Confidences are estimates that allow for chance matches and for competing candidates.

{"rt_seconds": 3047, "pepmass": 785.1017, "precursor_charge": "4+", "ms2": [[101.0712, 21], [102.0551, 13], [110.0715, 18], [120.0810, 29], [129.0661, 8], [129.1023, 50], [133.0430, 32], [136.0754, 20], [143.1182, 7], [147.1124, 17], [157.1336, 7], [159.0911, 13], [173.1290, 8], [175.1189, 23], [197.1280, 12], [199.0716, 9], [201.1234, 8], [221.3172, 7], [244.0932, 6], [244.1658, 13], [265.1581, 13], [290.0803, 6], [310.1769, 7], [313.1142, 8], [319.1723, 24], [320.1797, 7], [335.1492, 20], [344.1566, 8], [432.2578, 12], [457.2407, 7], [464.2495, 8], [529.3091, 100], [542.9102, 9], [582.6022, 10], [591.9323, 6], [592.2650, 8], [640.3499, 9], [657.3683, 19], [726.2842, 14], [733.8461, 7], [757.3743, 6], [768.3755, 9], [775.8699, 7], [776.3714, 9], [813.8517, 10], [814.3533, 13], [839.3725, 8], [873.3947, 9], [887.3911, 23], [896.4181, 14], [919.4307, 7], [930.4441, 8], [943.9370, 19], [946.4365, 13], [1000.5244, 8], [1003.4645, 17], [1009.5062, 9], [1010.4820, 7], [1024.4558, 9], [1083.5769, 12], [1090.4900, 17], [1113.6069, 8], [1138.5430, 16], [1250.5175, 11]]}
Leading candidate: KLEYGGQTWHEHC(+57.02)FLC(+57.02)SGC(+57.02)EQPLGSR as its M+1 isotope - probable
Modified residues: carbamidomethylation on C13, carbamidomethylation on C16 and carbamidomethylation on C19
Theoretical neutral mass: 3135.3749 Da
Intensity explained: 58%
From protein: Four and a half LIM domains protein 3 (FHL3, Q13643)
Neutral mass: 3136.378 Da (M+1 peak)
Annotation:
| m/z | ion |
|---|---|
| 175.1189 | y1 +R |
| 319.1723 | y3 +GS |
| 432.2578 | y4 +L |
| 529.3091 | y5 +P |
| 265.1581 | y5++ |
| 657.3683 | y6 +Q |
| 946.4365 | y8 +C(+57.02)E |
| 1003.4645 | y9 +G |
| 1090.4900 | y10 +S |
| 1250.5175 | y11 +C(+57.02) |
| 733.8461 | b12++ |
| 813.8517 | b13++ +C(+57.02) |
| 542.9102 | b13+++ |
| 887.3911 | b14++ +F |
| 591.9323 | b14+++ |
| 943.9370 | b15++ +L |
| 640.3499 | y6-NH3 |
| 320.1797 | y6-H2O++ |
| 290.0803 | internal C(+57.02)E |
| 344.1566 | internal GGQT |
| 101.0712 | Imm-Q |
| 102.0551 | Imm-E |
| 110.0715 | Imm-H |
| 120.0810 | Imm-F |
| 133.0430 | Imm-C(cam) |
| 136.0754 | Imm-Y |
| 159.0911 | Imm-W |
| 592.2650 | b14+++ M+1 |
| 814.3533 | b13++ M+1 |

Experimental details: Organism(s): Homo sapiens. Sample conditions: material: liver tissue; method: LC-MS/MS, Q Exactive HF. Digestion: trypsin. Tandem mass spectra were obtained by HCD.